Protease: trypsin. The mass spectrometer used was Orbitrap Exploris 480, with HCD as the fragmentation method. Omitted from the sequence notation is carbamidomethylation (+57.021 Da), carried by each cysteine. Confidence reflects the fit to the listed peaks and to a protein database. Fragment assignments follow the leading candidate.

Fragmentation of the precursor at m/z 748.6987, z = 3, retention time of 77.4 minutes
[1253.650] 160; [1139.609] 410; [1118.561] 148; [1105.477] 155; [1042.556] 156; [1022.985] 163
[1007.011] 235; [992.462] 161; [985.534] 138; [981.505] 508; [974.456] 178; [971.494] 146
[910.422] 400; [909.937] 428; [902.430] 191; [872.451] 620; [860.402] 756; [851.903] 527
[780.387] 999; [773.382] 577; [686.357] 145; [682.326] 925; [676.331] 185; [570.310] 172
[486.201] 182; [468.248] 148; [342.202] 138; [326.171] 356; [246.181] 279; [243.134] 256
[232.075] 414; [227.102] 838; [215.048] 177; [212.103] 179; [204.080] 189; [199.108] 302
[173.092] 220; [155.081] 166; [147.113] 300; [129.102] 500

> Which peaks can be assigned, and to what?
147.11 (y1 +K); 468.25 (y4 +SYA); 686.36 (y6 +AF); 773.38 (y7 +S); 872.45 (y8 +V); 985.53 (y9 +I); 1042.56 (y10 +G); 1139.61 (y11 +P); 570.31 (y11++); 1253.65 (y12 +N); 971.49 (y18++); 1007.01 (y19++ +A); 232.08 (b2 +AC); 1105.48 (b10); 129.10 (y1-H2O); 204.08 (a2)

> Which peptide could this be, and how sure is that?
- ACADNSIMKNPGIVSAFSYAK	0.99

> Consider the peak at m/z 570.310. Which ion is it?
The signal at m/z 570.310 corresponds to y11++, namely the last 11 residues (PGIVSAFSYAK), charge 2+.

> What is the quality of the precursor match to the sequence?
Calc. m/z 748.6978, error +1.2 ppm.

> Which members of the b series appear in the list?
b2 and b10.

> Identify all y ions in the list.
y1, y4, y6, y7, y8, y9, y10, y11, y12, y18 and y19.